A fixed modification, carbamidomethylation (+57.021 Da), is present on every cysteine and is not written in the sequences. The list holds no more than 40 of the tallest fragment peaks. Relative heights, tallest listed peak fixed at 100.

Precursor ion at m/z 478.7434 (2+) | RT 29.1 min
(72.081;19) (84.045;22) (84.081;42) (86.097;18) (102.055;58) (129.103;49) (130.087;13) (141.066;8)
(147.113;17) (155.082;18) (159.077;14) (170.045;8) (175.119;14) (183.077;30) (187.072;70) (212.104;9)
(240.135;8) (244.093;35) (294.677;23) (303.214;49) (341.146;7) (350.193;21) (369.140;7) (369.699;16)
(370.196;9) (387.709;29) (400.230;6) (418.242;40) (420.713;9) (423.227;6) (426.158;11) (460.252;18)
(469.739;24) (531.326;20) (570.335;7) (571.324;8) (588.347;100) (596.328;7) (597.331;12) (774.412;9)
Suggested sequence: [Gln->pyro-Glu]-QAGEGLDRK [99%]
Chemical formula: C39H65N13O15; Monoisotopic mass: 955.4723 Da; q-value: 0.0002; Measured neutral mass: 955.472 Da
Peak labels:
(72.081;19) [unassigned] (84.045;22) [a1] (84.081;42) [imm. K-NH3] (86.097;18) [imm. L/I] (102.055;58) [imm. E] (129.103;49) [y1-H2O] (130.087;13) [y1-NH3] (141.066;8) [unassigned]
(147.113;17) [y1] (155.082;18) [a2] (159.077;14) [int. GE-CO] (170.045;8) [unassigned] (175.119;14) [unassigned] (183.077;30) [b2] (187.072;70) [int. GE] (212.104;9) [a3]
(240.135;8) [unassigned] (244.093;35) [int. GEG] (294.677;23) [y5(2+)] (303.214;49) [y2] (341.146;7) [a4] (350.193;21) [y6-H2O(2+)] (369.140;7) [b4] (369.699;16) [unassigned]
(370.196;9) [unassigned] (387.709;29) [y7(2+)] (400.230;6) [y3-H2O] (418.242;40) [y3] (420.713;9) [unassigned] (423.227;6) [y8(2+)] (426.158;11) [b5] (460.252;18) [unassigned]
(469.739;24) [p-H2O(2+)] (531.326;20) [y4] (570.335;7) [y5-H2O] (571.324;8) [y5-NH3] (588.347;100) [y5] (596.328;7) [unassigned] (597.331;12) [unassigned] (774.412;9) [y7]

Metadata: The biological source of the sample is Segatella baroniae B14. Prevotella bryantii B14 was grown anaerobically with or without monensin (ethanol vehicle control) and sampled over 72 h for label-free proteomics. The design compares monensin-treated and control cultures across time points, with triplicate cultures. Conditions of this sample: strain: B14; material: cells; medium: M2-B. Cleavage enzyme: trypsin. Recorded with HCD fragmentation (instrument: Q Exactive HF).